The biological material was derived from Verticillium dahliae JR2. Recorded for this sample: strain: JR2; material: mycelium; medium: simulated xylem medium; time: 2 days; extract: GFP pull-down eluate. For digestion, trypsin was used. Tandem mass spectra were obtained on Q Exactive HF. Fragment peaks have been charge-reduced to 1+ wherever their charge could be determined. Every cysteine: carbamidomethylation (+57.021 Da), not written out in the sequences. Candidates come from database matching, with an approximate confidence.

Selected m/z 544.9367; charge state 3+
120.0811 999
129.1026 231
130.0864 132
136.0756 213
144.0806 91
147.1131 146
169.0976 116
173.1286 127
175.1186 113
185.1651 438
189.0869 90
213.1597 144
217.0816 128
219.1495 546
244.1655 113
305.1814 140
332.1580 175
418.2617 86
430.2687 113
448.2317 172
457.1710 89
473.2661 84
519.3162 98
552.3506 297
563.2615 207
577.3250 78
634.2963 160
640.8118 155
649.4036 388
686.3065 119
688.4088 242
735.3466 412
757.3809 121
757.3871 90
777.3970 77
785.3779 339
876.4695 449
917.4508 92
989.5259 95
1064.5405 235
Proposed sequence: DGIDREVITADICR
Assignment confidence: 0.99
Modified residues: only the fixed ones | Elemental formula: C66H113N21O25S | Calculated monoisotopic mass: 1631.7937 Da | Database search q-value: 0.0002 | Order taken from the database: D1-E6, I12-C13
Assignments:
735.3466 → y6
785.3779 → b7
563.2615 → y4
448.2317 → y3
634.2963 → y5
757.3809 → a7
686.3065 → b6
175.1186 → y1